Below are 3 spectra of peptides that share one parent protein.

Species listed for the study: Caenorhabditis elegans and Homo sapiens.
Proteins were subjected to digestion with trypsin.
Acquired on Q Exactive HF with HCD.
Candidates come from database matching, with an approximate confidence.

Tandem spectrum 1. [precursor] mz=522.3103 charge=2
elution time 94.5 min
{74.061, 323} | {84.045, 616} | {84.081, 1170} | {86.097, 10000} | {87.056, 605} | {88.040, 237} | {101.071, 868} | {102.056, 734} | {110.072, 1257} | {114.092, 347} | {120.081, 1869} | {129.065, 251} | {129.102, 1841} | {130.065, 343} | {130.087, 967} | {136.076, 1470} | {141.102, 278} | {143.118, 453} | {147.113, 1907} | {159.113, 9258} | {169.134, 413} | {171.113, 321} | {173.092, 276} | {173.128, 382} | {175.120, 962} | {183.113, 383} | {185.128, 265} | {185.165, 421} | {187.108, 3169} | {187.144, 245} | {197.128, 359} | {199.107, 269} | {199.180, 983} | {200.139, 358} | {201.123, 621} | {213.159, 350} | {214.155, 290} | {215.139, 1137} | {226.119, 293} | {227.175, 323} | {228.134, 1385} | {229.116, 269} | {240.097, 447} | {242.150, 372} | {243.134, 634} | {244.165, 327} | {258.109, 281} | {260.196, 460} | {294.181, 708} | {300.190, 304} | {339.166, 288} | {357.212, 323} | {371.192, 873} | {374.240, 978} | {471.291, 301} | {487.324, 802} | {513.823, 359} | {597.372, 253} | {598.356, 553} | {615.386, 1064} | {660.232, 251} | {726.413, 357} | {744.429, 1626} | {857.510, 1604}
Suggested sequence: SVIEQLNLK
Conf.: 99%
Peak identities: 84.045 = imm E-H2O, 84.081 = imm K-NH3, 86.097 = imm L/I, 87.056 = imm N, 101.071 = imm Q, 102.056 = imm E, 129.102 = y1-H2O, 130.087 = y1-NH3, 147.113 = y1, 159.113 = a2, 185.165 = int. VI-CO, 187.108 = b2, 200.139 = int. LN-CO, 213.159 = int. VI, 214.155 = int. QL-CO, 215.139 = int. IE-CO, 228.134 = int. LN, 240.097 = int. EQ-H2O, 242.150 = int. QL, 243.134 = int. IE, 244.165 = y4²⁺, 258.109 = int. EQ, 260.196 = y2, 300.190 = b3, 357.212 = y3-NH3, 371.192 = int. IEQ, 374.240 = y3, 487.324 = y4, 598.356 = y5-NH3, 615.386 = y5, 726.413 = y6-H2O, 744.429 = y6, 857.510 = y7

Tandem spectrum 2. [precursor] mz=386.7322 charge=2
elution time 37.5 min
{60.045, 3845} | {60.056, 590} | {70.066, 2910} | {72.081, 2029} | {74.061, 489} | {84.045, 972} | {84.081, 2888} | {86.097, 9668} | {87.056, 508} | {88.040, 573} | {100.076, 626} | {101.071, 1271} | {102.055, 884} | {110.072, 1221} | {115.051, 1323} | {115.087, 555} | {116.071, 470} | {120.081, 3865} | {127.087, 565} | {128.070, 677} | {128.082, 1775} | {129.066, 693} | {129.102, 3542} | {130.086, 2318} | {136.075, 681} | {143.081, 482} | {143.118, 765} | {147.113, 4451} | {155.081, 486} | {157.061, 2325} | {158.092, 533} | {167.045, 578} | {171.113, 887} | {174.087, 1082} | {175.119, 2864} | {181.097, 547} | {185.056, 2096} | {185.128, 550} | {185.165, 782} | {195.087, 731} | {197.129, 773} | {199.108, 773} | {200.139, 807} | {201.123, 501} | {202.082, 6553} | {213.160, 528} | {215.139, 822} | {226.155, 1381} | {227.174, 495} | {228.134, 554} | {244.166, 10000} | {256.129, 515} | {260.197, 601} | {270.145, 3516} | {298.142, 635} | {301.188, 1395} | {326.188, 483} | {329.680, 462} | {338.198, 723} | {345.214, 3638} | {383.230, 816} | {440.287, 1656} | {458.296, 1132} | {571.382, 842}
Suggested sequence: SNILTPK
Conf.: 98%
Peak identities: 60.045 = a1, 70.066 = imm P, 74.061 = imm T, 84.081 = imm K-NH3, 86.097 = imm L/I, 87.056 = imm N, 129.102 = y1-H2O, 130.086 = y1-NH3, 147.113 = y1, 171.113 = int. TP-CO, 174.087 = a2, 181.097 = int. TP-H2O, 185.056 = b2-NH3, 197.129 = int. LT-H2O, 199.108 = int. TP, 200.139 = int. NI-CO, 202.082 = b2, 215.139 = int. LT, 226.155 = y2-H2O, 227.174 = int. IL, 228.134 = int. NI, 244.166 = y2, 298.142 = b3-NH3, 345.214 = y3, 440.287 = y4-H2O, 458.296 = y4, 571.382 = y5

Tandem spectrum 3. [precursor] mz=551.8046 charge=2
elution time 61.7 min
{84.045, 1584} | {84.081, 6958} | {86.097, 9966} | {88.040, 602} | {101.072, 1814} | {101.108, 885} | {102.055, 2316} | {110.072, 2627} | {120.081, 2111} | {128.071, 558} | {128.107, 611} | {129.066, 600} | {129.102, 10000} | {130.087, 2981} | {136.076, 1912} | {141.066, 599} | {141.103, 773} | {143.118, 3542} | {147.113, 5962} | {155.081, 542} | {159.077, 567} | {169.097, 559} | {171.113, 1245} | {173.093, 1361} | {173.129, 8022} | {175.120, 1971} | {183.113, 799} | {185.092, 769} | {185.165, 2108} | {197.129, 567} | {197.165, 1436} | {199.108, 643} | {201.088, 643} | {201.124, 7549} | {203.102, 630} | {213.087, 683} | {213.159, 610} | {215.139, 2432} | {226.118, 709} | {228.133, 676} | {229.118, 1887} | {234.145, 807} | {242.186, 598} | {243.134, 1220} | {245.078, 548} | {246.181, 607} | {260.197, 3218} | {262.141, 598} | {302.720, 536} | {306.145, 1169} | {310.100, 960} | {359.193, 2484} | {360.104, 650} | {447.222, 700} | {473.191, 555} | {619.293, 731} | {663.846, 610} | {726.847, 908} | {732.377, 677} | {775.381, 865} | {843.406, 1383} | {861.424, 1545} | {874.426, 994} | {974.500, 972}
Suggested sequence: KIELDEDLK
Conf.: 99%
Peak identities: 84.045 = imm E-H2O, 84.081 = imm K-NH3, 86.097 = imm L/I, 88.040 = imm D, 101.108 = a1, 102.055 = imm E, 129.102 = y1-H2O, 130.087 = y1-NH3, 147.113 = y1, 234.145 = b4-NH3²⁺, 242.186 = b2, 260.197 = y2, 360.104 = int. DED, 473.191 = int. LDED, 619.293 = y5, 732.377 = y6, 843.406 = b7, 861.424 = y7, 974.500 = y8

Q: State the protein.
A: glutamate synthase (NADH) (CELE_W07E11.1, K8F7V7, Caenorhabditis elegans).